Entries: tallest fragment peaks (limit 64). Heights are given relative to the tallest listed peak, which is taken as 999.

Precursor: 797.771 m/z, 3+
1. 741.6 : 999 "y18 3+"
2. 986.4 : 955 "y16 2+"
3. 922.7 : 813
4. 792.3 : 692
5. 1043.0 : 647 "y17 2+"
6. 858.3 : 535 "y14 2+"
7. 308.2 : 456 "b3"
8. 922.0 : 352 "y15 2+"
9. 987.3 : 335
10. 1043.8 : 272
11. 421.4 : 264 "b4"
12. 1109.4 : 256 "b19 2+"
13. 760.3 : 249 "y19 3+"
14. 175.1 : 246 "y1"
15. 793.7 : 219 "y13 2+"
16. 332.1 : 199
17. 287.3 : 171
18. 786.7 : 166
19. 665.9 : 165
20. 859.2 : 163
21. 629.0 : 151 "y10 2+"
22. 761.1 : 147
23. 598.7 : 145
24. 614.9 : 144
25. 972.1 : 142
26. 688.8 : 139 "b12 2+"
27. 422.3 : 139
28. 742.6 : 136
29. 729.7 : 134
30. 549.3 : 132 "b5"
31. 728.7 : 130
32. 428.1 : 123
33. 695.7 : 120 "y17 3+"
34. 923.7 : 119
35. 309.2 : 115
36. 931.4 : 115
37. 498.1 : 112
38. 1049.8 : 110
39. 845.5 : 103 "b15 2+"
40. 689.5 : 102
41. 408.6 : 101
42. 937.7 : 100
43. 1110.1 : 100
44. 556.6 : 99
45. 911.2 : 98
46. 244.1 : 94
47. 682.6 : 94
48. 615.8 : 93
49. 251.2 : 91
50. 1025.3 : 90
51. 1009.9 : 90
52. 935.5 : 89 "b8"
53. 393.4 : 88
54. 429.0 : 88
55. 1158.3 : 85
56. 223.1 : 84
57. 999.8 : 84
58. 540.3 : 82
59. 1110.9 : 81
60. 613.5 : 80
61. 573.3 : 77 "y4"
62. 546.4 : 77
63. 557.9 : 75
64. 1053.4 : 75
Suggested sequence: LGHLKKEEAEIQAELERLER
Estimated probability: 99%
Modifications: none | Theoretical neutral mass: 2390.2918 Da | Bonds covered: 13 of 19

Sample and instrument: The sample derives from Homo sapiens. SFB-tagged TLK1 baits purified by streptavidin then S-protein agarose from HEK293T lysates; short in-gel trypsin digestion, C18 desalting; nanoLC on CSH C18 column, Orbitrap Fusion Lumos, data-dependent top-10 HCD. The digesting enzyme was trypsin. The instrument was Orbitrap Fusion Lumos. Fragment tolerance: 0.5 m/z.